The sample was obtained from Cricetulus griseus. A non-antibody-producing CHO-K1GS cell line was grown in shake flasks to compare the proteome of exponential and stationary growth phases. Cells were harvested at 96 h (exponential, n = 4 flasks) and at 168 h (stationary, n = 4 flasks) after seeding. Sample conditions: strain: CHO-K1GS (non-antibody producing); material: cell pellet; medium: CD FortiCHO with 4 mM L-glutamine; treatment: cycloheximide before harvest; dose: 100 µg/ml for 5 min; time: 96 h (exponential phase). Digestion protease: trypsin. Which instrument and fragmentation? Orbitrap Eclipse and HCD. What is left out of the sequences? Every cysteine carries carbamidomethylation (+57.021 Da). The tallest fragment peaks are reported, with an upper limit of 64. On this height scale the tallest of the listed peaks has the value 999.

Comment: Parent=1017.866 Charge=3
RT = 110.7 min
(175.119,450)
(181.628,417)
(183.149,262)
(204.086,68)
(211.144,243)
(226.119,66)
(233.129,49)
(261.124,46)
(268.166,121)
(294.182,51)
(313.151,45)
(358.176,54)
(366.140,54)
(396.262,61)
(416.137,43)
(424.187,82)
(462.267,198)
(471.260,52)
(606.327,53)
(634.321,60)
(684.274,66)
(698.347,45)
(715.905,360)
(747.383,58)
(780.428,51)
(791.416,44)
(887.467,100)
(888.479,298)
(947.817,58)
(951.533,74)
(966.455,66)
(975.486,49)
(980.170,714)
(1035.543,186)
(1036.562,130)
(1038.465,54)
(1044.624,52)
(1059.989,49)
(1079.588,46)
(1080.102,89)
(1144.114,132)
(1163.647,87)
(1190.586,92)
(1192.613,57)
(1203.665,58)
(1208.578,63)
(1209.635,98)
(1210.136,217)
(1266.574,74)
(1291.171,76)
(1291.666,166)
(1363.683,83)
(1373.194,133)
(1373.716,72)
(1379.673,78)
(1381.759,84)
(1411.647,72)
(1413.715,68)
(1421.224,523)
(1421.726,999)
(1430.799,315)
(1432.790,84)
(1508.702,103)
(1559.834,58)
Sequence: LPPYYMESGIDLLEPGIKFPTLDSTVR
Estimated confidence: 99%
Not ruled out: n/a
Modifications: none
Peaks accounted for:
y1: 175.119
a2: 183.149
b2: 211.144
internal-PY-CO: 233.129
internal-PY: 261.124
internal-PGI: 268.166
internal-PPY: 358.176
internal-PGIK: 396.262
internal-PYY: 424.187
y4: 462.267
b4: 471.260
a5: 606.327
b5: 634.321
internal-PYYME: 684.274
y13^2+: 715.905
y14^2+: 780.428
y8: 888.479
y25^3+: 947.817
y26^3+: 980.170
y9: 1035.543
b9: 1038.465
y20^2+: 1079.588
y21^2+: 1144.114
y10: 1163.647
y22^2+: 1209.635
y22^2+ iso1: 1210.136
b11: 1266.574
y23^2+: 1291.171
y23^2+ iso1: 1291.666
y24-H2O^2+: 1363.683
y25^2+: 1421.224
y25^2+ iso1: 1421.726
y13: 1430.799
y14: 1559.834